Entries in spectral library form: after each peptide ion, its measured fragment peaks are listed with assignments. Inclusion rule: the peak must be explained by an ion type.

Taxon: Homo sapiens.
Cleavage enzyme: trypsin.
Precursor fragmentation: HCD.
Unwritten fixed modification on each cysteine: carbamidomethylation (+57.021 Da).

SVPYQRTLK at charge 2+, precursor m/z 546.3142
101.0715   1.7 imm Q, 129.1023   8.3 y(1)-H2O, 130.0864   6.1 y(1)-NH3
136.0756   4.7 imm Y, 147.1128   9.1 y(1), 159.1128   46.8 a(2)
169.0976   1.4 b(2)-H2O, 187.1077   9.0 b(2), 197.1286   1.8 internal-VP
233.1284   7.6 internal-PY-CO, 260.1977   1.2 y(2), 261.1234   3.8 internal-PY
404.7385   2.1 y(6)++, 444.2575   3.5 y(7)-H2O++, 444.7542   4.4 y(7)-NH3++
453.2635   100.0 y(7)++, 502.7984   1.1 y(8)++, 517.3446   1.0 y(4)
628.3811   1.0 y(5)-NH3, 645.4067   10.2 y(5), 646.3275   1.1 internal-PYQRT
759.4141   5.9 internal-PYQRTL, 808.4670   13.9 y(6), 888.4904   2.5 y(7)-NH3
905.5199   44.4 y(7), 945.5066   1.2 b(8)
ID confidence: very high